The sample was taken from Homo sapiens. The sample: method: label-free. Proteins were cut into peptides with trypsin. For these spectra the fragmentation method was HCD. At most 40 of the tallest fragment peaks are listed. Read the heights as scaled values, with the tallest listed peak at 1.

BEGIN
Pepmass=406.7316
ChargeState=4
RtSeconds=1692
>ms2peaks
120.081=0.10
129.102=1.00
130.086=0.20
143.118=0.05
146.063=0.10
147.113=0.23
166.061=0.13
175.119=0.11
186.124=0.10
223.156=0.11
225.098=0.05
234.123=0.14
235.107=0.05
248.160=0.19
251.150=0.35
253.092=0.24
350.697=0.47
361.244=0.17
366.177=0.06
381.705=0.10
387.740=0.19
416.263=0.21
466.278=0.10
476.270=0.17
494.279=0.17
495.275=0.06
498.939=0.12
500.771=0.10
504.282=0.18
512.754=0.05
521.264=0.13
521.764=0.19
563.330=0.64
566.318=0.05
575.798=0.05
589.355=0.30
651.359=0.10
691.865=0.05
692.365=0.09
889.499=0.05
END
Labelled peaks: 129.102 y1-H2O+ | 130.086 y1-NH3+ | 147.113 y1+ | 248.160 y2+ | 361.244 y3+ | 366.177 int DHI | 387.740 y7++ | 476.270 y4+ | 500.771 y9-NH3++ | 504.282 y13+++ | 566.318 b10-NH3++ | 589.355 y5+ | 691.865 y12++ | 889.499 y8+
Putative peptide: IKDHIQN[+0.9840]GKLDLTK
Probability correct: 98%
PTMs: deamidation on N7; Monoisotopic mass: 1622.8992 Da; Precursor mass error: -1.2 ppm; Cleavages seen: 9 of 13; Protein: Nucleolar RNA helicase 2 (DDX21, Q9NR30); Protein's organism: Homo sapiens; Precursor neutral mass: 1622.897 Da